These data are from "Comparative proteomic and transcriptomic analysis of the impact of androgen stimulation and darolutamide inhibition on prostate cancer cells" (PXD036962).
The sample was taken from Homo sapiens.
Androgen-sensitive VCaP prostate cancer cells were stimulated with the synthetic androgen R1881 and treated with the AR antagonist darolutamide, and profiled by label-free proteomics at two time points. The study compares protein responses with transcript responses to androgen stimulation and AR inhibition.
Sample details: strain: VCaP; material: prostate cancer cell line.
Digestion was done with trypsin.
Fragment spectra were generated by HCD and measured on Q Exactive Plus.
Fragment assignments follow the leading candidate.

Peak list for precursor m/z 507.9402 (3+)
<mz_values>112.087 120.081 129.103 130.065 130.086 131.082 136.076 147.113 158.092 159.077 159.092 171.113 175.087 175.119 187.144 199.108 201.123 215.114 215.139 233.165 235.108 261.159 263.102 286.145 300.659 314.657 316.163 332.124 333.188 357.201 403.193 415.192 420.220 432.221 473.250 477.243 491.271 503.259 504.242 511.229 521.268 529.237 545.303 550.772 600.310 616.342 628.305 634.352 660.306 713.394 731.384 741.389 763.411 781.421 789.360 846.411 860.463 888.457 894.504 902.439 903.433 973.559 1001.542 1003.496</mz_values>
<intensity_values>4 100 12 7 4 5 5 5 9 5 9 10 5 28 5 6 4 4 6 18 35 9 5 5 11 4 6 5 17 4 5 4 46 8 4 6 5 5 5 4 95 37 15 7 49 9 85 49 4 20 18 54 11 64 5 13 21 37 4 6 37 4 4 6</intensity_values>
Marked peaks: 175.119: y1, 333.188: y3, 420.220: y4, 521.268: y5, 634.352: y6, 781.421: y7, 894.504: y8, 415.192: b3, 529.237: b4, 628.305: b5, 314.657: b5(2+), 741.389: b6, 888.457: b7, 1001.542: b8, 158.092: y1-NH3, 316.163: y3-NH3, 403.193: y4-NH3, 503.259: y5-H2O, 504.242: y5-NH3, 616.342: y6-H2O, 763.411: y7-H2O, 545.303: y10-H2O(2+), 511.229: b4-H2O, 600.310: a5, 713.394: a6, 860.463: a7, 131.082: internal GT-CO, 159.077: internal GT, 187.144: internal LT-CO, 215.139: internal LT, 233.165: internal LF-CO, 261.159: internal LF, 112.087: imm. R-NH3, 120.081: imm. F
Best hit: ERENVLFLTSGTR [99%]
Modifications: none
Formula: C65H108N20O22
Mass error: +2.7 ppm
Species: Homo sapiens
Precursor neutral mass: 1520.799 Da